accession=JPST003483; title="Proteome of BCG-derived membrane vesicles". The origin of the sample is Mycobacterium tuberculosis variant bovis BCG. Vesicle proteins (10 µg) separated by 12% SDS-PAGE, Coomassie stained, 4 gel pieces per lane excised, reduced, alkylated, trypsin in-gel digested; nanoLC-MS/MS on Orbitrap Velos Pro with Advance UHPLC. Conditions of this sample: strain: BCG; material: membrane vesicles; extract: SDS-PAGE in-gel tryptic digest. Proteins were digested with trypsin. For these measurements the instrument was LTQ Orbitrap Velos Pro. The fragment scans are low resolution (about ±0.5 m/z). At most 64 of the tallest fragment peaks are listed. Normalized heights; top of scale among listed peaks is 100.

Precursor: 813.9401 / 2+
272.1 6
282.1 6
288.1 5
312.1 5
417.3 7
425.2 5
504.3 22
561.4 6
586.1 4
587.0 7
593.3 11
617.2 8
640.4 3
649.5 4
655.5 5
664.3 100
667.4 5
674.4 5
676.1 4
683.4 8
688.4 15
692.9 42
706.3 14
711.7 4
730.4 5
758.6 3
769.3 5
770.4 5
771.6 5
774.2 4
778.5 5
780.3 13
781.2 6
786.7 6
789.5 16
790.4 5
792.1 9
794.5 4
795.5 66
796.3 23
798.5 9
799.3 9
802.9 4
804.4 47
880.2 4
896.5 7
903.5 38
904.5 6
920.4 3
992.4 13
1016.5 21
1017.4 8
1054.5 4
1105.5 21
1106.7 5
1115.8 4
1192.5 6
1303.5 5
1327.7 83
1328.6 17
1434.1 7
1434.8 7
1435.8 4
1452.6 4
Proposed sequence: [Carbamidomethyl]-EIPDVISQALSELR 0.35; E[Carbamidomethyl]IPDVISQALSELR 0.30
What each peak is (best match): 272.1 a2, 282.1 b2-H2O, 288.1 y2, 417.3 y3, 504.3 y4, 593.3 b5-H2O, 617.2 y5, 664.3 y12++, 688.4 y6, 706.3 b6-H2O, 798.5 y7-H2O, 799.3 y7-NH3, 903.5 y8, 904.5 y8 M+1, 992.4 b9-H2O, 1016.5 y9, 1017.4 y9 M+1, 1105.5 b10-H2O, 1192.5 b11-H2O, 1327.7 y12, 1328.6 y12 M+1, 1434.8 b13-H2O, 1452.6 b13